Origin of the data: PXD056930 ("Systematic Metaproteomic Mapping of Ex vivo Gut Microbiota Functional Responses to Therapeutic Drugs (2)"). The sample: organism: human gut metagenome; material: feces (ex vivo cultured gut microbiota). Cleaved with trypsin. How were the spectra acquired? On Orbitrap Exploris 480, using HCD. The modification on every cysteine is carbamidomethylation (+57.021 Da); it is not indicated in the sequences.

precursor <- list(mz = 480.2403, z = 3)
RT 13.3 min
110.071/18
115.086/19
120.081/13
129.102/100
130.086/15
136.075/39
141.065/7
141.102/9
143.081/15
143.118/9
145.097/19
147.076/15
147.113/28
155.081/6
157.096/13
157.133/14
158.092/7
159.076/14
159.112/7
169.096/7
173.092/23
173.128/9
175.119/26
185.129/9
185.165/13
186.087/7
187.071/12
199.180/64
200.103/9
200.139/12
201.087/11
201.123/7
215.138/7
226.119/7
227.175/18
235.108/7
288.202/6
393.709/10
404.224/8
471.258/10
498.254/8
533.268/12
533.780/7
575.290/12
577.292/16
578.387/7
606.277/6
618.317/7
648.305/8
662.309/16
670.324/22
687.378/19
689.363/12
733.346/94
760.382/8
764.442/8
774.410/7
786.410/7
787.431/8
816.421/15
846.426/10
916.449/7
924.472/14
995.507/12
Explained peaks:
147.11: y_1+
764.44: y_6+
924.47: y_7+
995.51: y_8+
498.25: y_8++
533.78: y_9++
577.29: y_10++
670.32: y_12++
157.10: b_2+
130.09: y_1-NH3+
129.10: a_2+
120.08: immonium F
Candidate peptides:
  VGESAACADKFRK | near certain
Molecular formula: C60H99N19O20S; Calculated mass: 1437.7034 Da; Mass error: -3.0 ppm; Matched intensity: 26%; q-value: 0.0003; Order not shown by the fragments: A8-R12